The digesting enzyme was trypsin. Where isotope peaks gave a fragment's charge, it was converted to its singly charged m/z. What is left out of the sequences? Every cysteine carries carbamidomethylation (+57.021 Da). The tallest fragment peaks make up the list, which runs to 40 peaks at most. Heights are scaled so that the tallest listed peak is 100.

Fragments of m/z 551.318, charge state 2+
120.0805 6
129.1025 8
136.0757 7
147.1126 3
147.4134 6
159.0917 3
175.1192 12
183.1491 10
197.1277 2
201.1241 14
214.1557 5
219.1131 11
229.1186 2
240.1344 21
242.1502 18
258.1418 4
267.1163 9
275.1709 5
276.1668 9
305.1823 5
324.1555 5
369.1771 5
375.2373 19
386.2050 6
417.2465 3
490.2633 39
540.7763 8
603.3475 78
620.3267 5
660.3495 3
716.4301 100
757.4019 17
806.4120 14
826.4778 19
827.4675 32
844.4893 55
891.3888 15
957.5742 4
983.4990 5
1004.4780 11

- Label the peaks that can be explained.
  y1 (175.1192), y2 (276.1668), y3 (375.2373), y4 (490.2633), y5 (603.3475), y6 (716.4301), y7 (844.4893), y8 (957.5742), b3 (258.1418), b4 (386.2050), y7-NH3 (827.4675), b3-H2O (240.1344), b4-NH3 (369.1771), int. SL (201.1241), int. LQ-CO (214.1557), int. LD (229.1186), int. LQ (242.1502)

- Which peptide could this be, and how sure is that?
  1. GSLQLLDVTR (prob. 99%)

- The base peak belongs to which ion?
  m/z 716.4301 is assigned as y6, that is, the last 6 residues (LLDVTR), charge 1+.

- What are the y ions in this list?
  y1, y2, y3, y4, y5, y6, y7 and y8.

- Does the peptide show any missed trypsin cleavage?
  No site was missed.